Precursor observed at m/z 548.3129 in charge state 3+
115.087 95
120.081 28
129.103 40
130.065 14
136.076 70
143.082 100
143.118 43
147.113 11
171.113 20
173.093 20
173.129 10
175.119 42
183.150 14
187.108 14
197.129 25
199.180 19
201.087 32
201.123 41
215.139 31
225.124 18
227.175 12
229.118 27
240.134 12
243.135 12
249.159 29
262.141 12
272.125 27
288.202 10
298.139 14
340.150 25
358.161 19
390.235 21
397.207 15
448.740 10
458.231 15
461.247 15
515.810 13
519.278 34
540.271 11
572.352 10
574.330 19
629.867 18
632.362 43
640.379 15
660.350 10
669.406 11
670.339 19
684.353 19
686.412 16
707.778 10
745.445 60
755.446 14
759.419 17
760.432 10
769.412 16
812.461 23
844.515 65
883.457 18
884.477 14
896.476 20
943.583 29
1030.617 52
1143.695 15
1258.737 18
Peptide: AAELDLSVVLIEKDK, probability 0.99
Modified residues: none
Molecular formula: C73H127N17O25
Intensity explained: 61%
Bonds covered: 13 of 14
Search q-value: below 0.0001
Protein match: Dihydrolipoyl dehydrogenase (lpdA, Q0RFF4)
Protein's organism: Frankia alni
Precursor neutral mass: 1641.917 Da
Residues whose order the peaks leave open: none
Peak annotations: 115.087 a2; 129.103 y1-H2O; 143.082 b2; 147.113 y1; 173.093 int. AE-CO; 173.129 int. LS-CO; 187.108 y3-NH3 2+; 199.180 int. LI-CO; 201.087 int. AE; 201.123 int. LS; 215.139 int. EL-CO; 225.124 int. EL-H2O; 227.175 int. LI; 229.118 int. LD; 243.135 int. EL; 262.141 y2; 272.125 b3; 340.150 int. ELD-H2O; 358.161 int. ELD; 390.235 y3; 515.810 y9 2+; 519.278 y4; 572.352 y10 2+; 629.867 y11 2+; 632.362 y5; 686.412 y12 2+; 745.445 y6; 844.515 y7; 943.583 y8; 1030.617 y9; 1143.695 y10; 1258.737 y11

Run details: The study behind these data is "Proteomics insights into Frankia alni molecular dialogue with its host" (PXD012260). The specimen is from Frankia alni ACN14a. The sample: strain: ACN14a. Proteins were subjected to digestion with trypsin. Analysis was carried out on Q Exactive.